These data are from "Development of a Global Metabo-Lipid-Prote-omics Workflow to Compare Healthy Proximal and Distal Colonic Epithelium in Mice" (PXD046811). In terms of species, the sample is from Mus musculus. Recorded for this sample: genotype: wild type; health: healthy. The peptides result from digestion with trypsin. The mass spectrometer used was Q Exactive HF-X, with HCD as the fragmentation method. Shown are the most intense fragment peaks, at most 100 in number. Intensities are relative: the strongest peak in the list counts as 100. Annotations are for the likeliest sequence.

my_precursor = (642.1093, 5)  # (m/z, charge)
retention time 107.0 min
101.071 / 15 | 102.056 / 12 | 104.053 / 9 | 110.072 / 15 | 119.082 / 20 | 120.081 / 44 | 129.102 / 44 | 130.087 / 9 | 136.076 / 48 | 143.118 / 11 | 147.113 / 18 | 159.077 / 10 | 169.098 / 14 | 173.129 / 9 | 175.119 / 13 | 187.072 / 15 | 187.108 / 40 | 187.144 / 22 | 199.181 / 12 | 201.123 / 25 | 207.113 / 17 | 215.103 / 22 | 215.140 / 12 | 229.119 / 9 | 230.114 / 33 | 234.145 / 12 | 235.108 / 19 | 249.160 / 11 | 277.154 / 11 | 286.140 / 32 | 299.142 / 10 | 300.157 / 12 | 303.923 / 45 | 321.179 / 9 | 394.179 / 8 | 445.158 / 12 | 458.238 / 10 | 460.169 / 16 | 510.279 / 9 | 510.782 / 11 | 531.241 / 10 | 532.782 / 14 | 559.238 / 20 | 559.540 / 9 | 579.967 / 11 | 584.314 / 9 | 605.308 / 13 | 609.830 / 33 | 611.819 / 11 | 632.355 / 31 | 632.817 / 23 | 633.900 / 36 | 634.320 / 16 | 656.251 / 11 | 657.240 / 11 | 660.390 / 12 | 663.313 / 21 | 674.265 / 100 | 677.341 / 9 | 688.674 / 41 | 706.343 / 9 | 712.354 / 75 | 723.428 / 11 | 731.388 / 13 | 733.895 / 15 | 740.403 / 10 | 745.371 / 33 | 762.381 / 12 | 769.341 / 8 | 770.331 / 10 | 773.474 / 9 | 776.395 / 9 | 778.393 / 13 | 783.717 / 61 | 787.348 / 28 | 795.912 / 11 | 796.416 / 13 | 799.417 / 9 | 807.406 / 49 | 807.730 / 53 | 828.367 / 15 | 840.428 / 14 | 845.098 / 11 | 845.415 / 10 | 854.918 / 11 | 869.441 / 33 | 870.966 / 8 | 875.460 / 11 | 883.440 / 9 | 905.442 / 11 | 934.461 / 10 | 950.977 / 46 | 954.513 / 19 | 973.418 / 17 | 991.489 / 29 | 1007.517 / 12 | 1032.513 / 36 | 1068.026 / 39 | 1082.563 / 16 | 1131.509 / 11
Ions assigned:
147.113 → y1 +K
234.145 → y2 +S
321.179 → y3 +S
458.238 → y4 +H
605.308 → y5 +F
934.461 → y8 +ESL
991.489 → y9 +G
609.830 → y11²⁺ +VK
731.388 → y13²⁺ +KD
795.912 → y14²⁺ +E
869.441 → y15²⁺ +F
579.967 → y15³⁺
950.977 → y16²⁺ +Y
634.320 → y16³⁺
1032.513 → y17²⁺ +Y
688.674 → y17³⁺
1068.026 → y18²⁺ +A
712.354 → y18³⁺
745.371 → y19³⁺ +V
783.717 → y20³⁺ +D
807.406 → y21³⁺ +A
845.098 → y22³⁺ +I
883.440 → y23³⁺ +D
230.114 → b2 +TQ
460.169 → b4 +DD
559.238 → b5 +V
674.265 → b6 +D
787.348 → b7 +I
973.418 → b9 +AD
129.102 → y1-H2O
130.087 → y1-NH3
656.251 → b6-H2O
657.240 → b6-NH3
769.341 → b7-H2O
770.331 → b7-NH3
531.241 → a5
159.077 → int(AD-CO)
173.129 → int(SL-CO)
187.072 → int(AD)
187.108 → int(DV-CO)
201.123 → int(SL)
207.113 → int(AY-CO)
215.103 → int(DV)
229.119 → int(DI)
235.108 → int(AY)
286.140 → int(ADV)
300.157 → int(DIA)
445.158 → int(DDVD)
101.071 → Q immonium
102.056 → E immonium
110.072 → H immonium
120.081 → F immonium
136.076 → Y immonium
796.416 → y14²⁺ 13C
Peptide: TQDDVDIADVAYYFEKDVKGESLFHSSK
Reliability: 99%
Monoisotopic mass: 3205.5092 Da
Precursor neutral mass: 3205.510 Da
Order not shown by the fragments: T1-Q2, K16-D17, V18-K19, E21-L23